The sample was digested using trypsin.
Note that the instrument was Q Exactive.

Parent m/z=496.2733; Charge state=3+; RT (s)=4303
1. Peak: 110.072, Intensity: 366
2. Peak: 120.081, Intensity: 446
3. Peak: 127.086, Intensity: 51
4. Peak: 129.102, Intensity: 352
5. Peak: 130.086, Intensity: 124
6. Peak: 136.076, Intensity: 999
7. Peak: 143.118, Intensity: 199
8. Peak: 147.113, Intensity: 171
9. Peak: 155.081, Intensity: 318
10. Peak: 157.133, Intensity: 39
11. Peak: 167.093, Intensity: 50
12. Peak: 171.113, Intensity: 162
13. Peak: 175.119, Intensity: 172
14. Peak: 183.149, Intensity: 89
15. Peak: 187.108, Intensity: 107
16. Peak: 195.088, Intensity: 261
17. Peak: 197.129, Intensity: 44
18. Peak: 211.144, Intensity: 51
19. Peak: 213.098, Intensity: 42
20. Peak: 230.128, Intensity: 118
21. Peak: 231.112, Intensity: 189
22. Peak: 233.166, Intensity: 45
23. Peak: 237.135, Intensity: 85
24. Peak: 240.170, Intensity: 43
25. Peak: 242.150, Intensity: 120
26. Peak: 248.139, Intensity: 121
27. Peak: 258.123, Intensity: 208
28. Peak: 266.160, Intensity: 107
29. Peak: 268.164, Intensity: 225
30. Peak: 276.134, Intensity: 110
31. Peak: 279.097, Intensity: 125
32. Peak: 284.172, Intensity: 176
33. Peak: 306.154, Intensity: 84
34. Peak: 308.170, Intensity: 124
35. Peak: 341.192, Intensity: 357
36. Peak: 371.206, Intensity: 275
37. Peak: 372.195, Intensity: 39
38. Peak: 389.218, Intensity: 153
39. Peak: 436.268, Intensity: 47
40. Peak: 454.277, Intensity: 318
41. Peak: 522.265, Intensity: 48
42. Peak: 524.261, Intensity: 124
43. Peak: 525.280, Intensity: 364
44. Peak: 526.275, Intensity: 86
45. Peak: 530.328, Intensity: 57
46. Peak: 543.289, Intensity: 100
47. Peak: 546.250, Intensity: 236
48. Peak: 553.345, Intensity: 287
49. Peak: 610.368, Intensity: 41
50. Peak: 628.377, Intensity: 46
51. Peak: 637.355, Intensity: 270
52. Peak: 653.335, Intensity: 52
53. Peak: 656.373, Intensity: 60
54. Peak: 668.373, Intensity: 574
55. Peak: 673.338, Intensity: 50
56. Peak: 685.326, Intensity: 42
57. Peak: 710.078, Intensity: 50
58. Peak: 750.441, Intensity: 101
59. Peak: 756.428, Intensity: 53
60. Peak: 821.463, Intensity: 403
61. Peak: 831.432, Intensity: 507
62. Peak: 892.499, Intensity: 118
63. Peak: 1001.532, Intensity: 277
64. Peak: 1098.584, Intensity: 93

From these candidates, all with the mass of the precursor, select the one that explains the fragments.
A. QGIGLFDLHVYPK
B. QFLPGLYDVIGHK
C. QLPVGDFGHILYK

QFLPGLYDVIGHK, labeled B.

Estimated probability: 99%
Fragment matches: imm. H at 110.072, imm. F at 120.081, PG-CO internal at 127.086, y1-H2O at 129.102, y1-NH3 at 130.086, imm. Y at 136.076, GL-CO internal at 143.118, y1 at 147.113, PG internal at 155.081, GH-CO internal at 167.093, GL internal at 171.113, LP-CO internal at 183.149, GH internal at 195.088, LP internal at 211.144, a2 at 248.139, b2-H2O at 258.123, y2-H2O at 266.160, LPG internal at 268.164, b2 at 276.134, YD internal at 279.097, y2 at 284.172, IGH internal at 308.170, y3 at 341.192, b3-H2O at 371.206, b3-NH3 at 372.195, b3 at 389.218, y4-H2O at 436.268, y4 at 454.277, b5-H2O at 525.280, b5-NH3 at 526.275, b5 at 543.289, y5 at 553.345, a6 at 628.377, b6 at 656.373, y6 at 668.373, y7 at 831.432, y9 at 1001.532, y10 at 1098.584